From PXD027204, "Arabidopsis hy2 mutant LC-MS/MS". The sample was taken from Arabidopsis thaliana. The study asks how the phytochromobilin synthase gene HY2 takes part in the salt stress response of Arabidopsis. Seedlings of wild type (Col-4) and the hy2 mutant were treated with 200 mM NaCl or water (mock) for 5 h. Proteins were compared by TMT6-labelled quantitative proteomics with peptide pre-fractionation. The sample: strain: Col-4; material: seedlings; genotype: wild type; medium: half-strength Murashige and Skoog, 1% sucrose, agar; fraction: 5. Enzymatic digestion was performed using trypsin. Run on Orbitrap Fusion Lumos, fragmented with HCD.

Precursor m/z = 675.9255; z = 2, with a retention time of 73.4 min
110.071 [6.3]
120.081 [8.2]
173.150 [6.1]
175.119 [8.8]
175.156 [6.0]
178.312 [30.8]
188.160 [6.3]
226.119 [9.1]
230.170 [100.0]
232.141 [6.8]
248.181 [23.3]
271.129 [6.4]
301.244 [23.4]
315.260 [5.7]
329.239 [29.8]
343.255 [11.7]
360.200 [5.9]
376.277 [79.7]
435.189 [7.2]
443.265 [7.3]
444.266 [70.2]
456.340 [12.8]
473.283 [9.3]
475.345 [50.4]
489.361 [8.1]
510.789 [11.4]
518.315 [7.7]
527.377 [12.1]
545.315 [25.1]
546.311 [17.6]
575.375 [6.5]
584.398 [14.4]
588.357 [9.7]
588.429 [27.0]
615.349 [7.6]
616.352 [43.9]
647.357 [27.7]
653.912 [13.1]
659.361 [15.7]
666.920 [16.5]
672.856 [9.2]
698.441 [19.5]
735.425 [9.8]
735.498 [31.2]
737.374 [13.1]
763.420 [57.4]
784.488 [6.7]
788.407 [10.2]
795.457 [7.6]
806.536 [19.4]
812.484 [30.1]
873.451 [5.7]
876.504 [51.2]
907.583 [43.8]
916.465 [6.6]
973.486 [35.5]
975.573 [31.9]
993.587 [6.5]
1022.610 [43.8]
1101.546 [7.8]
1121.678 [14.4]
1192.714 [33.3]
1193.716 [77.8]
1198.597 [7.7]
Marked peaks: 376.277 (y1) | 475.345 (y2) | 588.429 (y3) | 735.498 (y4) | 806.536 (y5) | 907.583 (y6) | 1022.610 (y7) | 329.239 (b1) | 444.266 (b2) | 545.315 (b3) | 616.352 (b4) | 763.420 (b5) | 876.504 (b6) | 975.573 (b7) | 301.244 (a1) | 588.357 (a4) | 735.425 (a5) | 666.920 (precursor-18^2+) | 435.189 (int. DTAF) | 120.081 (immonium F) | 230.170 (cleaved tag)
Potential peptides:
#1 (tmt)-VDTAFIVK(tmt)	confident
PTMs: a TMT 6/10/11-plex tag on the N-terminus and a TMT 6/10/11-plex tag on K8
Calculated monoisotopic mass: 1349.8324 Da
Mass error: +3.0 ppm
Cleavages seen: 7 of 7
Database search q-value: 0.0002